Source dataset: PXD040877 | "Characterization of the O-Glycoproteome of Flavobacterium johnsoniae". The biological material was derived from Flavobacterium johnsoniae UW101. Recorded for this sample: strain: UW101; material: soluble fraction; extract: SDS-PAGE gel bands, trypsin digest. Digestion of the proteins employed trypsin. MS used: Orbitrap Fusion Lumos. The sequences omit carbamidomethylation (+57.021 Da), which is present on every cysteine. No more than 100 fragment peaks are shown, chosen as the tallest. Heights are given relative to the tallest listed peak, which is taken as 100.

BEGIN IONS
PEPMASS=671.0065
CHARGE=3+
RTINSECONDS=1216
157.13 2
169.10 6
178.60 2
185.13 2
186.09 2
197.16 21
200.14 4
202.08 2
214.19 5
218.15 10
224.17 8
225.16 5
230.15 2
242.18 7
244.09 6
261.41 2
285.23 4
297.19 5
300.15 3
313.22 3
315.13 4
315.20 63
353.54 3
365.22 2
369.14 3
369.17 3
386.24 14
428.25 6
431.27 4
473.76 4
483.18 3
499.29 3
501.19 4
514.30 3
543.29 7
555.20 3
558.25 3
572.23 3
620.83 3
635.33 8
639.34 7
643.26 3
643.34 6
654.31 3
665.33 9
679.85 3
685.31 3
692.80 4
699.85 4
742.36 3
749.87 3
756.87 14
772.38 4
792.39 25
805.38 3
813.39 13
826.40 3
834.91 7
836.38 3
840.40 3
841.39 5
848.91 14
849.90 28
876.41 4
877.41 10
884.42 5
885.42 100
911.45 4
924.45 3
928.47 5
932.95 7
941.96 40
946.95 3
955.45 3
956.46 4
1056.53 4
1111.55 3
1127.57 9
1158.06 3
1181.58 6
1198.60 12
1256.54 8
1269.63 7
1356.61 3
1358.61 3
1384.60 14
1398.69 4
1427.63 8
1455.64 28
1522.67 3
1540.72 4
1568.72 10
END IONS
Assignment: KIADANEAAAQREEQAPAK
Estimated probability: 99%
Competing matches: none
Modified residues: none
Molecular formula: C83H139N27O31
Calculated monoisotopic mass: 2010.0130 Da
Bonds covered: 18 of 18
Organism: Flavobacterium johnsoniae
Observed mass: 2009.998 Da
Ion assignments: y2 at 218.15; y3 at 315.20; y4 at 386.24; y5 at 514.30; y6 at 643.34; y7 at 772.38; y8 at 928.47; y9 at 1056.53; y10 at 1127.57; y11 at 1198.60; y12++ at 635.33; y13 at 1398.69; y13++ at 699.85; y14++ at 756.87; y15++ at 792.39; y16++ at 849.90; y17++ at 885.42; y18++ at 941.96; b2 at 242.18; b3 at 313.22; b4 at 428.25; b5 at 499.29; b15++ at 813.39; b16++ at 848.91; b18++ at 932.95; y2-H2O at 200.14; y3-H2O at 297.19; y8-NH3 at 911.45; y11-NH3 at 1181.58; y16-NH3++ at 841.39; y17-H2O++ at 876.41; b2-H2O at 224.17; b2-NH3 at 225.16; b16-NH3++ at 840.40; b18-NH3++ at 924.45; a2 at 214.19; a3 at 285.23; precursor-NH3+++ at 665.33; internal IA-CO at 157.13; internal AP at 169.10; internal IA at 185.13; internal AN at 186.09; internal NE at 244.09; internal IAD at 300.15; internal ANE at 315.13